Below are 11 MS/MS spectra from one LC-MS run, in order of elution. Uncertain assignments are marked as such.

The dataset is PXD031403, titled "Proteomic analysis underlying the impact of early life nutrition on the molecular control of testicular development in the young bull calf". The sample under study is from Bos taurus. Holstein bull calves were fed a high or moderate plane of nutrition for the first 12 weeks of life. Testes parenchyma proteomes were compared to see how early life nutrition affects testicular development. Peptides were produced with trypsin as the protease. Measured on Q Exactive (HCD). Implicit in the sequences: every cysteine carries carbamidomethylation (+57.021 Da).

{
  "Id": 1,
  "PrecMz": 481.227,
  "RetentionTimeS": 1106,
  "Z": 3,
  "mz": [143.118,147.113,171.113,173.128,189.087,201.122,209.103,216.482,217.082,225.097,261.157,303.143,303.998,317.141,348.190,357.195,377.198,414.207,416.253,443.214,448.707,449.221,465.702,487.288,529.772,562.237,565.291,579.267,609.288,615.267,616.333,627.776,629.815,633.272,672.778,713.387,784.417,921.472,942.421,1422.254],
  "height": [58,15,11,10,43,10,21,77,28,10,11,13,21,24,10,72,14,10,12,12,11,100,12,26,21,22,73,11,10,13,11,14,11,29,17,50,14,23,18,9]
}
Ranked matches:
#1 GLNSQNSDDHLNK (confidence 75%)
Assigned peaks:
147.11 y1 +K
261.16 y2 +N
942.42 y8
579.27 y10++ +SQ
171.11 b2 +GL
609.29 y5-NH3
627.78 y11-NH3++
143.12 a2

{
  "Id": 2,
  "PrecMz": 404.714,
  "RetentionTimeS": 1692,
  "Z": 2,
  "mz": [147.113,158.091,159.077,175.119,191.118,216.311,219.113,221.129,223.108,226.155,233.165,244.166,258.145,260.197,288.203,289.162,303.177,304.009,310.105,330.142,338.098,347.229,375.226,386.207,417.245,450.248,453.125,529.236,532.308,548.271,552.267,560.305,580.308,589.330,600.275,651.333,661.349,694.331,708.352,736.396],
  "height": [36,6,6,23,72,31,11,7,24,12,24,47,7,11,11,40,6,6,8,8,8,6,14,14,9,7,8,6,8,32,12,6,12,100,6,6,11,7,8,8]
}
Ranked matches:
#1 FLDASGAK (confidence 60%)
Assigned peaks:
147.11 y1 +K
548.27 y6
661.35 y7 +L
258.15 y3-NH3
233.17 a2
Likely co-fragmented peptide: AFGGQSLK (2+, m/z 404.22): b2 219.11, y2 260.20, y3 347.23, y5 532.31, y6 589.33, y7 736.40

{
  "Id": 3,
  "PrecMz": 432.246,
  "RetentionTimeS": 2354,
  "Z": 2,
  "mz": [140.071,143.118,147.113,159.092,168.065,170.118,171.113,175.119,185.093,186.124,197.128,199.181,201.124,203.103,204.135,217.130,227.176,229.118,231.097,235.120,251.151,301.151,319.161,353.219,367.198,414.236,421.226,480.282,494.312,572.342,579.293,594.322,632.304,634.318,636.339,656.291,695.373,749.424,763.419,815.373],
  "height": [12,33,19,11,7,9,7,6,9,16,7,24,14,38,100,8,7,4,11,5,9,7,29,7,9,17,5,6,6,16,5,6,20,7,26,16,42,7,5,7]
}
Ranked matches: no confident match

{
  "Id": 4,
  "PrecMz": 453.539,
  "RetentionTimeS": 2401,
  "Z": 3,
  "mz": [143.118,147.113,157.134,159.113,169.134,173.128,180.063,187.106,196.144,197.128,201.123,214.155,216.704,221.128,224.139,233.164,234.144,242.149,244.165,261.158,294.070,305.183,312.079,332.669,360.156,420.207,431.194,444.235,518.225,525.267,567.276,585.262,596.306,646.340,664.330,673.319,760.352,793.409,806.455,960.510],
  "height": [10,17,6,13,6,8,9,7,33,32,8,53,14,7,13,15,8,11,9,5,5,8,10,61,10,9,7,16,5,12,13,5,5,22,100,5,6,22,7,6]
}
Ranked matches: unassigned

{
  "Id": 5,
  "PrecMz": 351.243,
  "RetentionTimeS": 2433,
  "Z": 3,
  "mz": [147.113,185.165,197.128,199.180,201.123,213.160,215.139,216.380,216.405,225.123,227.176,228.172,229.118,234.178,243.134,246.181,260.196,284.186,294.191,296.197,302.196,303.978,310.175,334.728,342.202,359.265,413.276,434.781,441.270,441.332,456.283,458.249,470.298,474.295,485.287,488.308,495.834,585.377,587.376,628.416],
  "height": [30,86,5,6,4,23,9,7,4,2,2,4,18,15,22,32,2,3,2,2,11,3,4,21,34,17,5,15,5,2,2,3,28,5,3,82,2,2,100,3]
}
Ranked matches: unassigned

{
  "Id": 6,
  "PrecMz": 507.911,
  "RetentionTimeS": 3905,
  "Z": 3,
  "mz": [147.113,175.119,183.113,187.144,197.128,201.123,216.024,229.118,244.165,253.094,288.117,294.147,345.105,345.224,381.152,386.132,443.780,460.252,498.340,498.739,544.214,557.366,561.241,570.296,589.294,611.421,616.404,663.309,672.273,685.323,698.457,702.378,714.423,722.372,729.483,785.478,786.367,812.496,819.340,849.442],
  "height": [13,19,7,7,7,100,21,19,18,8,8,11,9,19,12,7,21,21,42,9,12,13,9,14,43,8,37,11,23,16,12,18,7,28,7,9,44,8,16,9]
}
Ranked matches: unidentified

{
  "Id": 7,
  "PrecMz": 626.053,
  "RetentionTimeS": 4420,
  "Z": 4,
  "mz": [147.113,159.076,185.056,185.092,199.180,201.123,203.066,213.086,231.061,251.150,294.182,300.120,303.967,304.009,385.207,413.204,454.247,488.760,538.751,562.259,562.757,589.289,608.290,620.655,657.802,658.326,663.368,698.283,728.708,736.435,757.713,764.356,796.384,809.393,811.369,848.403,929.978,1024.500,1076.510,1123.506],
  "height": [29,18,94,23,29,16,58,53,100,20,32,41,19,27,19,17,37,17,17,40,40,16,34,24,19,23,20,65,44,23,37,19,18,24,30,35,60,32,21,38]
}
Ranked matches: not identified

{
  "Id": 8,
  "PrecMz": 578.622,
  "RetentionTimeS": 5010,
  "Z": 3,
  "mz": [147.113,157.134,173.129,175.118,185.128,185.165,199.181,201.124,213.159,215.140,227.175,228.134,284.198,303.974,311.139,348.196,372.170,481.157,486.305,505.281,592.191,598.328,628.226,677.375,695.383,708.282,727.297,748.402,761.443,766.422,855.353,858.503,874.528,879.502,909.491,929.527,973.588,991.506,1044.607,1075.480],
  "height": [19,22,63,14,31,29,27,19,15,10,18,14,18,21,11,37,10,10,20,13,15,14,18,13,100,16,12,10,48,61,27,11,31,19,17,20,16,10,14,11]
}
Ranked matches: no reliable match

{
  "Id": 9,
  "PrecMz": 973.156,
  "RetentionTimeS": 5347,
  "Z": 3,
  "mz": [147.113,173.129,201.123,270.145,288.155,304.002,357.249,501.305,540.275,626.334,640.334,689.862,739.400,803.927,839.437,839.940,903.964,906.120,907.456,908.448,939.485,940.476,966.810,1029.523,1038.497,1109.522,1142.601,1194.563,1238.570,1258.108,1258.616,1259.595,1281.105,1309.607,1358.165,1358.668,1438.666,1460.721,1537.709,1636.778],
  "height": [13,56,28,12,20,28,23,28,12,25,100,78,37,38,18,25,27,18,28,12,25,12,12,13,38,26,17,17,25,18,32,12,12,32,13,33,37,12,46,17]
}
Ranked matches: no confident match

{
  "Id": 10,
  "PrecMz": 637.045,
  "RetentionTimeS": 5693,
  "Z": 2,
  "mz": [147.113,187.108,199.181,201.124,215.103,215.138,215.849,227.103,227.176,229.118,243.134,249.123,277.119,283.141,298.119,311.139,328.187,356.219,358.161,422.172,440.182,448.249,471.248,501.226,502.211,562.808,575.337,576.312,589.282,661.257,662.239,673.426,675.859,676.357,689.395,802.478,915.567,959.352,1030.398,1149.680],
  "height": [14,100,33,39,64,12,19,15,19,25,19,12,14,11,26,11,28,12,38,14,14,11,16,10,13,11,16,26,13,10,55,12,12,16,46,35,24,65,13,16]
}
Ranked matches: none found
Seems to contain ions of: DLELLIQTATR (2+, m/z 636.86): b2 229.12, b3 358.16, y4 448.25, b4 471.25, y5 576.31, y6 689.40, y7 802.48, y8 915.57

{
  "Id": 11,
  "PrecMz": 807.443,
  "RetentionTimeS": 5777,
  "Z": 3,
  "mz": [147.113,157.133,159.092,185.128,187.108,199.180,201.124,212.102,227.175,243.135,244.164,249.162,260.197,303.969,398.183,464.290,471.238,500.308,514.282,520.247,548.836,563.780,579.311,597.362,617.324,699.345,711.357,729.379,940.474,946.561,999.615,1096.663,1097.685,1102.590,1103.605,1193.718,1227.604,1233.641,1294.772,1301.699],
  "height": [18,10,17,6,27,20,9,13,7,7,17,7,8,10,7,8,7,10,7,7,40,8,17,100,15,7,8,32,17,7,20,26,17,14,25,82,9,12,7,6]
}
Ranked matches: no reliable match